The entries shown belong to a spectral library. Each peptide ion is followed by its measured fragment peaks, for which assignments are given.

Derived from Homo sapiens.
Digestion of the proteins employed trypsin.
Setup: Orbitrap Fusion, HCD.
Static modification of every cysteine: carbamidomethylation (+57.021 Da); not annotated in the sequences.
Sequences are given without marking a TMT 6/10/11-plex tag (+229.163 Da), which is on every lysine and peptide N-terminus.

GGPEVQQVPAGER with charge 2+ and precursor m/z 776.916
110.071 6
155.078 3
158.092 3 y1-17
173.455 8
173.464 4
175.119 26 y1
176.160 3
226.119 4 internal PAG
230.170 36 cleaved tag
248.181 9
259.197 5 a1
287.191 14 b1
316.218 5 a2
327.167 3
335.192 4
344.157 5 y3-17
344.213 14 b2
355.161 6 internal PAGE
361.183 4 y3
376.276 5
399.221 4
463.253 4
469.241 7
512.246 29 y5-17
529.273 39 y5
542.315 8 a4
570.308 33 b4
611.316 3 y6-17
618.419 3
619.419 3
621.427 3
628.341 12 y6
641.384 8 a5
669.377 25 b5
754.870 8
756.403 12 y7
758.540 3
767.852 3
767.925 11
768.416 20
797.436 23 b6
814.460 4
832.916 6
833.417 10
866.447 3 y8-18
867.437 5 y8-17
884.458 16 y8
897.502 7 a7
901.946 3
924.495 3
925.495 48 b7
983.525 21 y9
996.567 10 a8
1024.563 55 b8
1112.565 3 y10
1192.654 3 b10
1209.623 15 y11
1266.647 15 y12
1323.666 21
1377.682 8
1378.699 13
1394.703 49
1395.703 100
1398.712 34
P(correct): 99%